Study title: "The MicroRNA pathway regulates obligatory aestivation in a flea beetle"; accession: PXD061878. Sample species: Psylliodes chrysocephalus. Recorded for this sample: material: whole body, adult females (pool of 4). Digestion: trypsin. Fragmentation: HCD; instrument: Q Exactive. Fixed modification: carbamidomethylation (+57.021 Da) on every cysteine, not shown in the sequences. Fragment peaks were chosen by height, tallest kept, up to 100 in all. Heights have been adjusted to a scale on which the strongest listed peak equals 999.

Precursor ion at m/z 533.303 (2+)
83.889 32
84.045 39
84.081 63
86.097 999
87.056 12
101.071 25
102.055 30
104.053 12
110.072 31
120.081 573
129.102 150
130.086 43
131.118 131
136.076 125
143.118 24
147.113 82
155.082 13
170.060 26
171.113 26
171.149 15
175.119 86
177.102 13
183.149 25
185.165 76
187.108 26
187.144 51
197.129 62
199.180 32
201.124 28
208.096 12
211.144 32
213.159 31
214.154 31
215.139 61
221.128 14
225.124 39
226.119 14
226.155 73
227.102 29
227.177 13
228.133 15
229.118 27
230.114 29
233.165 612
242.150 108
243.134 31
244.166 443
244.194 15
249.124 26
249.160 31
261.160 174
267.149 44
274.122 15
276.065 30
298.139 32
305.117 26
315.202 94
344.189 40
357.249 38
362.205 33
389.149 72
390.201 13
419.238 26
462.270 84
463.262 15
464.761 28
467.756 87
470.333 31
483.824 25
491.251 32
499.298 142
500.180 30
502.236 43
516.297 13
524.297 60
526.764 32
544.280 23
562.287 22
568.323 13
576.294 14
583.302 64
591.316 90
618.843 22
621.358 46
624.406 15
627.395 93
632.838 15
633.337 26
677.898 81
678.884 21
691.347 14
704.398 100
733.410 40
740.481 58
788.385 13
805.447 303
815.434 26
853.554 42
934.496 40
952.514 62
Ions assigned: 86.097 (L/I immonium) | 233.165 (a2) | 120.081 (F immonium) | 244.166 (y2) | 805.447 (y7) | 261.160 (b2) | 129.102 (y1-H2O) | 704.398 (y6) | 315.202 (y3) | 591.316 (y5) | 467.756 (y8-H2O²⁺) | 462.270 (y4) | 147.113 (y1) | 226.155 (y2-H2O) | 84.081 (K-NH3 immonium) | 197.129 (internal TL-H2O) | 952.514 (y8) | 215.139 (internal TL) | 524.297 (parent-H2O²⁺) | 187.144 (internal TL-CO) | 130.086 (y1-NH3) | 934.496 (y8-H2O) | 344.189 (y6-NH3²⁺) | 84.045 (E-H2O immonium) | 225.124 (internal LE-H2O) | 362.205 (b3) | 491.251 (internal FTLE) | 243.134 (internal LE) | 102.055 (E immonium) | 249.124 (internal FT) | 221.128 (internal FT-CO) | 390.201 (internal LEF)
Assignment: LFTLEFAPK (99%)
Mods: none | Elemental formula: C53H80N10O13 | Calculated mass: 1064.5906 Da | Bond coverage: 8 of 8 | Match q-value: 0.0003 | From protein: Small ribosomal subunit protein uS15m (PSYICH_LOCUS10155, A0A9P0D1C7) | Location: 87-95 | Species: Psylliodes chrysocephalus